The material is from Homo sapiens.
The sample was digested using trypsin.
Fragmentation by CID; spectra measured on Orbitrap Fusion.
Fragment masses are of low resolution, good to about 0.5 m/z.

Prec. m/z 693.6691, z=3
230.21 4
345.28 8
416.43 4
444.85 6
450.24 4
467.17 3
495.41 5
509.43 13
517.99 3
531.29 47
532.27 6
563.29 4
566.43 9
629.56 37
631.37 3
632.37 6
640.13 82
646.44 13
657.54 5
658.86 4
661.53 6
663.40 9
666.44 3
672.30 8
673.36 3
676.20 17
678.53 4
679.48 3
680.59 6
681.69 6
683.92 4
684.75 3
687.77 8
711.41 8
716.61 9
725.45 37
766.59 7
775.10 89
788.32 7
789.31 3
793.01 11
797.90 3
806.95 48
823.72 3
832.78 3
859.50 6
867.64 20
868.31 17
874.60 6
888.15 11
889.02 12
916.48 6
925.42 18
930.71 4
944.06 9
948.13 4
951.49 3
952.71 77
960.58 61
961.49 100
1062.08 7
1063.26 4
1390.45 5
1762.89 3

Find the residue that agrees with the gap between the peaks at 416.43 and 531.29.
The gap equals 114.86 and corresponds to aspartate (D), which has a residue mass of 115.03.

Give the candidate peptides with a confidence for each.
(tmt)-DADK(tmt)ENC(cam)SAYYER
Confidence in the match: 0.99

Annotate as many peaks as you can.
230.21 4 none
345.28 8 b1
416.43 4 b2
444.85 6 b4(2+)
450.24 4 y3-NH3
467.17 3 y3
495.41 5 none
509.43 13 b5(2+)
517.99 3 none
531.29 47 b3
532.27 6 b3 13C
563.29 4 none
566.43 9 b6(2+)
629.56 37 none
631.37 3 none
632.37 6 none
640.13 82 none
646.44 13 b7(2+)
657.54 5 none
658.86 4 none
661.53 6 none
663.40 9 none
666.44 3 none
672.30 8 none
673.36 3 none
676.20 17 none
678.53 4 none
679.48 3 none
680.59 6 none
681.69 6 none
683.92 4 none
684.75 3 none
687.77 8 precursor-H2O(3+)
711.41 8 none
716.61 9 b9-H2O(2+)
725.45 37 b9(2+)
766.59 7 none
775.10 89 y10(2+)
788.32 7 y6
789.31 3 y6 13C
793.01 11 none
797.90 3 b10-H2O(2+)
806.95 48 b10(2+)
823.72 3 none
832.78 3 none
859.50 6 none
867.64 20 y12(2+)
868.31 17 none
874.60 6 none
888.15 11 none
889.02 12 none
916.48 6 none
925.42 18 none
930.71 4 none
944.06 9 b12-H2O(2+)
948.13 4 none
951.49 3 none
952.71 77 b12(2+)
960.58 61 none
961.49 100 none
1062.08 7 none
1063.26 4 none
1390.45 5 none
1762.89 3 none

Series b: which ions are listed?
b1, b2, b3, b4, b5, b6, b7, b9, b10 and b12.

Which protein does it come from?
Catechol O-methyltransferase domain-containing protein 1 (COMTD1, Q86VU5), residues 185 to 197.